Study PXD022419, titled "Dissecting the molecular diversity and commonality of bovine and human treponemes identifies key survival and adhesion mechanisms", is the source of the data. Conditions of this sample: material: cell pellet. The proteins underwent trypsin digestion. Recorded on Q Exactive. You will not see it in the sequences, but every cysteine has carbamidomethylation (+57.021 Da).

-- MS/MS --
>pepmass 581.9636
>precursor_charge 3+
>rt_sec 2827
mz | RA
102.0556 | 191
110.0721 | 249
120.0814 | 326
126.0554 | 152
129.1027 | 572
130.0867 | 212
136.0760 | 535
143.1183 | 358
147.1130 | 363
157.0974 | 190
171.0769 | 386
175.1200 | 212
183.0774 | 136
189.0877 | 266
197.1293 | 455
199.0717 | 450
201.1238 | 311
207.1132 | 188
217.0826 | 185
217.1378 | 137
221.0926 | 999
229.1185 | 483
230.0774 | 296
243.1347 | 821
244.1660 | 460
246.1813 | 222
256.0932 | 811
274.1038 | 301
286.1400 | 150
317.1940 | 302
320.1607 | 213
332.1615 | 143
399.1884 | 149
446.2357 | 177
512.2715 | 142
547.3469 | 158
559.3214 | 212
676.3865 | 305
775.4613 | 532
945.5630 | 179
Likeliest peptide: GSHTLAMESSALIEAAR
How sure: 0.90
Molecular formula: C72H122N22O26S
Monoisotopic mass: 1742.8621 Da
Precursor mass error: +3.9 ppm
Matched intensity: 10%
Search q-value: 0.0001
From protein: Cysteine desulfurase (HMPREF9195_01178, A0AA87TEW8)
Protein positions: 47-63
Peak labels: 175.1200 (y1+); 317.1940 (y3+); 446.2357 (y4+); 559.3214 (y5+); 102.0556 (imm. E); 110.0721 (imm. H)